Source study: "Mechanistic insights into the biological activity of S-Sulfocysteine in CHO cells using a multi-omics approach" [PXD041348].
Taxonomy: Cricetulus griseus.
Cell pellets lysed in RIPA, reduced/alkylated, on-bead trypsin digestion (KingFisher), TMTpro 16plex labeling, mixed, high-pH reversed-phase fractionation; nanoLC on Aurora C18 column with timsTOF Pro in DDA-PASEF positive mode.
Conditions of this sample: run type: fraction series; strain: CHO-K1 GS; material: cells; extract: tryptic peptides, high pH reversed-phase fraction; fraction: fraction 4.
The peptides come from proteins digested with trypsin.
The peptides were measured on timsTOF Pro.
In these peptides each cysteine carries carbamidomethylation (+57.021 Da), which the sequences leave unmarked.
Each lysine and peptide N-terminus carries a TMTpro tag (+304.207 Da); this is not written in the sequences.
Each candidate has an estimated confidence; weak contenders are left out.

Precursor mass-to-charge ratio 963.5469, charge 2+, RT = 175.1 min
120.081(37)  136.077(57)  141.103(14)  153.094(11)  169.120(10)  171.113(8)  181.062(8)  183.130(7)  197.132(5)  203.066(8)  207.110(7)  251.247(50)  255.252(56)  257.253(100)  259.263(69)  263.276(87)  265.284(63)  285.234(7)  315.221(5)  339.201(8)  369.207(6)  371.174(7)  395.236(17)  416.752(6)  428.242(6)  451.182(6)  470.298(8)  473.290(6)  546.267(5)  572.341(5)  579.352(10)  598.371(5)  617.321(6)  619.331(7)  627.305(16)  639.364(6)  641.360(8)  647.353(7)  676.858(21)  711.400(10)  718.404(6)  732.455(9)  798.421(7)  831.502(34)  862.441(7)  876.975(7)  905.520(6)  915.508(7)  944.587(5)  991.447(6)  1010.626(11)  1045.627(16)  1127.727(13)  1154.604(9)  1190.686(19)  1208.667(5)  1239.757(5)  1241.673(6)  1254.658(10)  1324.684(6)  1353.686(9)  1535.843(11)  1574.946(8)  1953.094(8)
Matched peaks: 136.077 is imm(Y), 120.081 is imm(F), 831.502 is b6, 1190.686 is b9-H2O, 1045.627 is b8, 1535.843 is b12-H2O, 339.201 is PQL internal, 470.298 is y4, 619.331 is b4, 718.404 is b5, 1208.667 is b9, 944.587 is b7
First choice: AGADVIITYFTPQLL (tentative, 50%)
Neutral mass: 1925.079 Da